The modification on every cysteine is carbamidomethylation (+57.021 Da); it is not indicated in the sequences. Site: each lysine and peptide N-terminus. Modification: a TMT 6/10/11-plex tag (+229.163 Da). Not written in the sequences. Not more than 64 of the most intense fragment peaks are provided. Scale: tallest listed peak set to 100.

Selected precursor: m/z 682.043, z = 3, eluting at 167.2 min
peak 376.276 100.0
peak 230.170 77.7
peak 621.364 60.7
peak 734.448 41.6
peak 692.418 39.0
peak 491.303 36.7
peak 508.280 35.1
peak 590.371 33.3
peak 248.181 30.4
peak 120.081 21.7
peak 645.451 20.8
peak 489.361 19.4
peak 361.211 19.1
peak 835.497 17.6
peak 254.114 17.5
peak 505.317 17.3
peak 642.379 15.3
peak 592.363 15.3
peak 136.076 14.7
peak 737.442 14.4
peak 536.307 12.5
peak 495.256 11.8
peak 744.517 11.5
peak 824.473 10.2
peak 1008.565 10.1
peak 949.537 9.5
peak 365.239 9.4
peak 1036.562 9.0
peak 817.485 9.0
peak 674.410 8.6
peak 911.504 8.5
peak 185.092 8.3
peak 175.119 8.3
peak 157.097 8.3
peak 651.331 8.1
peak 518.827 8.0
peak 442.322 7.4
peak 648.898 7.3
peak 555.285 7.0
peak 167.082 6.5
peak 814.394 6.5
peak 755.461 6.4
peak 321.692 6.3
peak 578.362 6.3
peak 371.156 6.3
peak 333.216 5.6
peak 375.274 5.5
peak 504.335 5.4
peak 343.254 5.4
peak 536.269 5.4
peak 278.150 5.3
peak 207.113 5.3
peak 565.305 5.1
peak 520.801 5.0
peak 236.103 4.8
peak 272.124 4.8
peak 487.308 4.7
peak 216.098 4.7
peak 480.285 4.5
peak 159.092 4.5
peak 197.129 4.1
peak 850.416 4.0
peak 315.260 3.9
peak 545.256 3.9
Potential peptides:
1. MFLITNSPSSFVDK (very high, 99%)
PTMs: only the fixed ones
Molecular formula: C88[13C]8H152N18[15N]2O26S
Theoretical neutral mass: 2043.1116 Da
Bond coverage: 13 of 13
Organism: Homo sapiens
Fragment ions: y1 +K = 376.276; y2 +D = 491.303; y3 +V = 590.371; y4 +F = 737.442; y5 +S = 824.473; y6 +S = 911.504; y7 +P = 1008.565; b1 +M = 361.211; b2 +F = 508.280; b3 +L = 621.364; b4 +I = 734.448; b5 +T = 835.497; b6 +N = 949.537; b7 +S = 1036.562; b5-18 = 817.485; a1 = 333.216; a2 = 480.285; internal SP-28 = 157.097; internal SP-18 = 167.082; internal SP = 185.092; internal TN = 216.098; internal SPS-18 = 254.114; internal SPS = 272.124; imm(F) = 120.081; tag ion = 230.170

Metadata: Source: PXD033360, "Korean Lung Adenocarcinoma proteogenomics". Taxon: Homo sapiens. Digestion of the proteins employed trypsin. Spectra were acquired by HCD fragmentation; the instrument was Q Exactive.